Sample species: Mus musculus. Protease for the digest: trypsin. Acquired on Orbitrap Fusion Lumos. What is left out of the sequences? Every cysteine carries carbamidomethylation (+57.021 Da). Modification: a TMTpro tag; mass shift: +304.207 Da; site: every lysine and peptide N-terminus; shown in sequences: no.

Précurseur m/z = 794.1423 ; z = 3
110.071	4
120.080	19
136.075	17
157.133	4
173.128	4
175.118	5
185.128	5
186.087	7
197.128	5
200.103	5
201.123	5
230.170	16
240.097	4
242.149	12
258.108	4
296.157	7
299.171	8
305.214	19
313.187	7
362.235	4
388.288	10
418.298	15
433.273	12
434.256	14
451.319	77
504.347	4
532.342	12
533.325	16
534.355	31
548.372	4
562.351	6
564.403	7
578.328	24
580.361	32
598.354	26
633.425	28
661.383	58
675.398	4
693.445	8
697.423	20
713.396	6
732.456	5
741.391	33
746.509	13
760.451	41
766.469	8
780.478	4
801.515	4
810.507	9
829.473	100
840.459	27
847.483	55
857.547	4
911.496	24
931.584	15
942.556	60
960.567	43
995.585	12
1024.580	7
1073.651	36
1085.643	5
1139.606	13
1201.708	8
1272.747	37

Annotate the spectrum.
451.319 -> y1 | 598.354 -> y2 | 697.423 -> y3 | 810.507 -> y4 | 995.585 -> y6 | 434.256 -> b1 | 533.325 -> b2 | 661.383 -> b3 | 760.451 -> b4 | 847.483 -> b5 | 960.567 -> b6 | 1073.651 -> b7 | 1201.708 -> b8 | 1272.747 -> b9 | 534.355 -> y2-CH4SO | 633.425 -> y3-CH4SO | 746.509 -> y4-CH4SO | 931.584 -> y6-CH4SO | 829.473 -> b5-H2O | 942.556 -> b6-H2O | 732.456 -> a4 | 157.133 -> int(AL-CO) | 173.128 -> int(SL-CO) | 185.128 -> int(AL) | 186.087 -> int(GQ) | 200.103 -> int(QA) | 201.123 -> int(SL) | 242.149 -> int(LQ) | 299.171 -> int(LGQ) | 313.187 -> int(LQA) | 305.214 -> cleaved tag

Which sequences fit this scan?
{"EVQVSLLQALGQLVM[+15.9949]K": 0.99}
Further peaks fit a co-eluting peptide: LCYVALDFEQEM[+15.9949]ATAASSSSLEK (4+), giving 578.328 -> b2 | 580.361 -> y2 | 693.445 -> y3 | 741.391 -> b3 | 780.478 -> y4 | 840.459 -> b4 | 911.496 -> b5 | 1024.580 -> b6 | 1139.606 -> b7